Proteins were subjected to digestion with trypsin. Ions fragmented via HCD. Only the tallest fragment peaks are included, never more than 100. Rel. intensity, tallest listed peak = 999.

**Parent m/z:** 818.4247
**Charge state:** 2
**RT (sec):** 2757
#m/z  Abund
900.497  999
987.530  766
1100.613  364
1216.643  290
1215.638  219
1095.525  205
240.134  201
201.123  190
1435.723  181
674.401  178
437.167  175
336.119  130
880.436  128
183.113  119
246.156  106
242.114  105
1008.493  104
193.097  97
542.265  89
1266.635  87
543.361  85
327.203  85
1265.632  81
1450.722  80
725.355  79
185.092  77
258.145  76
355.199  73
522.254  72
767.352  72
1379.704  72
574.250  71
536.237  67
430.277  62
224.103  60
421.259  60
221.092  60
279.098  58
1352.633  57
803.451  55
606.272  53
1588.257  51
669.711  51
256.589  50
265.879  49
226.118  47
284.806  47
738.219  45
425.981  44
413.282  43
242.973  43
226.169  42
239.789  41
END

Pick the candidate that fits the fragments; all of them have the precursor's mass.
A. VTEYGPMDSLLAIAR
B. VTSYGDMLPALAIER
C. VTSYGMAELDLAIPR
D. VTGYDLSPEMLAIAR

Choice D (VTGYDLSPEMLAIAR). Matches (b and y ions) = 5 for A, 2 for B, 2 for C and 13 for D.

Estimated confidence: near certain, 99%
Peak labels: 900.497: y8 | 987.530: y9 | 1100.613: y10 | 1216.643: y11 isotope | 1215.638: y11 | 240.134: b3-H2O | 201.123: b2 | 1435.723: y13 | 674.401: y6 | 437.167: int. TGYD | 336.119: int. GYD | 183.113: b2-H2O | 246.156: y2 | 193.097: int. GY-CO | 542.265: int. PEMLA | 543.361: y5 | 185.092: int. SP | 258.145: b3 | 536.237: b5 | 430.277: y4 | 221.092: int. GY | 279.098: int. YD | 803.451: y7